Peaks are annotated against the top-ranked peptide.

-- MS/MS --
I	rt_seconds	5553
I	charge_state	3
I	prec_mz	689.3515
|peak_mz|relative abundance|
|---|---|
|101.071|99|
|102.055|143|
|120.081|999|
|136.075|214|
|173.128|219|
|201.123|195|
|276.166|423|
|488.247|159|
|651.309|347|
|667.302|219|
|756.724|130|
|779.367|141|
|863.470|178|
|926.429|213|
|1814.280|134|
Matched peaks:
276.166 → y2+ +TR
488.247 → y4+ +PD
651.309 → y5+ +Y
779.367 → y6+ +Q
926.429 → y7+ +F
201.123 → b2+ +SL
173.128 → a2+
101.071 → immonium Q
102.055 → immonium E
120.081 → immonium F
136.075 → immonium Y
Candidate sequences:
- SLVDLQEELLFQYPDTR, probability 0.90
Molecular formula: C93H144N22O31
Precursor error: -2.0 ppm
Explained intensity: 83%
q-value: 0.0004
Protein match: Protein AATF (Aatf, Q9JKX4)
Position in protein: 255-271
Precursor neutral mass: 2065.033 Da

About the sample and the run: The specimen is from Mus musculus. Sample conditions: strain: mHippoE-2; material: hippocampal cell line lysate; extract: RNA pulldown, streptavidin-agarose, biotin elution. The proteins had been digested by trypsin. The experiment used Q Exactive HF as its mass spectrometer.